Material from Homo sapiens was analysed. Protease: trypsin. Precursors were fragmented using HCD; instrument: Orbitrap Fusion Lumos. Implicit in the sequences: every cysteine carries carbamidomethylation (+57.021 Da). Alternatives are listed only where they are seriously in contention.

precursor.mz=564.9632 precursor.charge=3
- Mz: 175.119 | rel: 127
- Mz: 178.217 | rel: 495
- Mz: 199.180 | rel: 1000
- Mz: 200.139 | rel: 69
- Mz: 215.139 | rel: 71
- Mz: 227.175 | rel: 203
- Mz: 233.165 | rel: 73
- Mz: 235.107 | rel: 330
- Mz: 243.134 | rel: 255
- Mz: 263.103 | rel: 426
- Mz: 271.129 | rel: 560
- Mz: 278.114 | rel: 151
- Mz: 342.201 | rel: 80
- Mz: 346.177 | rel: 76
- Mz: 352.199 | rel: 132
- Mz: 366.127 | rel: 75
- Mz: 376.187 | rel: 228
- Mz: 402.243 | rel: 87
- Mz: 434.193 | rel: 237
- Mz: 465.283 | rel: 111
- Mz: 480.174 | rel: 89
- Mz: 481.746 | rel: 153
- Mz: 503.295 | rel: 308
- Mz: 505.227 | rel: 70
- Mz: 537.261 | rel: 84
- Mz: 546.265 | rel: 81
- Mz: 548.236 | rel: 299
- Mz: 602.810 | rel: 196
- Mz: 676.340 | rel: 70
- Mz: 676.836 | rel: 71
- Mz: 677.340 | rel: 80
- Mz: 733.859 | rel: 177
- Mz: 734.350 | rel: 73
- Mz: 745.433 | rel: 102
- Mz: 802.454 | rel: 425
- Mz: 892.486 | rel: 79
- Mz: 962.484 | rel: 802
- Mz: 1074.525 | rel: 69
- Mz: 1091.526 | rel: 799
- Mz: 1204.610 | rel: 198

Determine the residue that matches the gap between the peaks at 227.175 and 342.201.
The observed gap, 115.026, agrees with the residue mass of aspartate (D), 115.027.

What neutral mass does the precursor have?
Evaluating 3 × (m/z − 1.00728) gives 1691.868 Da.

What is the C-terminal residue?
The residue is arginine (R).

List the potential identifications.
LIDFLECGK(+114.04)TNLR
Est. probability: 0.99
Other contenders: none found

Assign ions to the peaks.
199.180 is a(2)+, 962.484 is y(7)+, 1091.526 is y(8)+, 263.103 is int. DF, 802.454 is y(6)+, 235.107 is int. DF-CO, 503.295 is y(4)+, 243.134 is int. LE, 376.187 is int. IDF, 227.175 is b(2)+, 1204.610 is y(9)+, 602.810 is y(9)++, 733.859 is y(11)++, 481.746 is y(7)++, 175.119 is y(1)+, 745.433 is y(5)+, 402.243 is y(3)+, 537.261 is y(8)-H2O++, 546.265 is y(8)++, 677.340 is y(10)++ iso2, 342.201 is b(3)+, 215.139 is int. LE-CO, 676.836 is y(10)++ iso1, 505.227 is int. DFLE, 676.340 is y(10)++

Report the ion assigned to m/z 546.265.
m/z 546.265 is due to y(8)++, that is, the last 8 residues (ECGKTNLR), charge 2+.

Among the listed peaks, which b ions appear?
b2 and b3.

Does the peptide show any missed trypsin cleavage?
It has none.